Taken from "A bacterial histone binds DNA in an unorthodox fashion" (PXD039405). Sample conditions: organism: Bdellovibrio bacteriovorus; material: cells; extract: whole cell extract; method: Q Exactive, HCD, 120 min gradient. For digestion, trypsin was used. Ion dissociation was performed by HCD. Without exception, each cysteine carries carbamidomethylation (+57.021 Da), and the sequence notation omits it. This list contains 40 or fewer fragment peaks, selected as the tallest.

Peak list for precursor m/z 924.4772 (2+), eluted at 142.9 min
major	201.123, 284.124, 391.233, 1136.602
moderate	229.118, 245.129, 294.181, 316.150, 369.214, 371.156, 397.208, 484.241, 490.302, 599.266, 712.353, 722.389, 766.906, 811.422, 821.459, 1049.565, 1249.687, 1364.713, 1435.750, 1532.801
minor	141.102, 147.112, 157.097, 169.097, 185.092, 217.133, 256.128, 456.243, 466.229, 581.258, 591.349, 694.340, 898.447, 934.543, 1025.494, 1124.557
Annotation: 147.112 y1, 294.181 y2, 391.233 y3, 490.302 y4, 591.349 y5, 722.389 y6, 821.459 y7, 934.543 y8, 1049.565 y9, 1136.602 y10, 1249.687 y11, 1364.713 y12, 1435.750 y13, 1532.801 y14, 766.906 y14++, 229.118 b2, 316.150 b3, 484.241 b5, 599.266 b6, 712.353 b7, 466.229 b5-H2O, 581.258 b6-H2O, 694.340 b7-H2O, 201.123 a2, 456.243 a5, 141.102 int(PA-CO), 157.097 int(SP-CO), 169.097 int(PA), 185.092 int(SP), 217.133 int(PF-CO), 245.129 int(PF), 256.128 int(SPA), 284.124 int(PAD), 369.214 int(ISPA), 371.156 int(SPAD), 397.208 int(PADL)
Sequences that fit:
1. DISPADLSDLVMTVPFK, probability 99%
Elemental formula: C83H134N18O27S
Theoretical neutral mass: 1846.9387 Da
Precursor mass error: +0.6 ppm
Explained intensity: 95%
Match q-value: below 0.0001
Source protein: N-succinylglutamate 5-semialdehyde dehydrogenase (B9G79_17635, A0A1Z3NCT5)
Position in protein: 31-47
Protein's organism: Bdellovibrio bacteriovorus
Measured neutral mass: 1846.940 Da